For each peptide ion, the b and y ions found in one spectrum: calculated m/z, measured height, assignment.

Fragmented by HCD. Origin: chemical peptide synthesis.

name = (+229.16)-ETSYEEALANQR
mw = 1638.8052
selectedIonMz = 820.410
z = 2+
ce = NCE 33
mass/charge | height | ion
----- | ----- | -----
175.12 | 5898 | y1
303.18 | 1700 | y2
359.21 | 10000 | b1
417.22 | 1400 | y3
460.26 | 3401 | b2
488.26 | 2200 | y4
547.29 | 3501 | b3
601.34 | 1500 | y5
672.38 | 5801 | y6
710.36 | 3000 | b4
801.42 | 4500 | y7
839.40 | 5400 | b5
930.46 | 2400 | y8
968.44 | 5898 | b6
1039.48 | 7500 | b7
1093.53 | 1600 | y9
1152.56 | 4199 | b8
1180.56 | 3201 | y10
1223.60 | 2600 | b9
1281.61 | 5698 | y11
1337.64 | 1100 | b10
1465.70 | 1100 | b11

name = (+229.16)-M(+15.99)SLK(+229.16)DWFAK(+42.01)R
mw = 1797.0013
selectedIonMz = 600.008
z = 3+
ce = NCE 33
mass/charge | height | ion
----- | ----- | -----
175.12 | 5801 | y1
345.22 | 400 | y2
377.21 | 700 | b1
416.26 | 700 | y3
464.24 | 200 | b2
467.79 | 800 | b4²⁺
525.31 | 10000 | b5²⁺
563.33 | 1200 | y4
577.32 | 200 | b3
611.35 | 900 | y7²⁺
618.35 | 1801 | b6²⁺
667.89 | 5098 | y8²⁺
691.88 | 1899 | b7²⁺
711.41 | 3899 | y9²⁺
727.40 | 2300 | b8²⁺
749.41 | 8301 | y5
812.45 | 1700 | b9²⁺
864.44 | 400 | y6

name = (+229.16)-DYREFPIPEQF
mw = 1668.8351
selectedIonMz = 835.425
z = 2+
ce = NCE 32
mass/charge | height | ion
----- | ----- | -----
166.09 | 600 | y1
294.14 | 3201 | y2
345.20 | 2600 | b1
423.19 | 500 | y3
470.74 | 1400 | b5²⁺
508.26 | 200 | b2
519.27 | 4099 | b6²⁺
520.24 | 9102 | y4
575.81 | 7002 | b7²⁺
624.33 | 2200 | b8²⁺
633.32 | 300 | y5
664.36 | 700 | b3
688.86 | 8198 | b9²⁺
730.38 | 900 | y6
752.89 | 8198 | b10²⁺
793.40 | 1300 | b4
877.45 | 500 | y7
940.47 | 2100 | b5
1037.53 | 900 | b6
1150.61 | 10000 | b7
1162.59 | 300 | y9
1325.65 | 3799 | y10
1376.70 | 2300 | b9
1504.76 | 100 | b10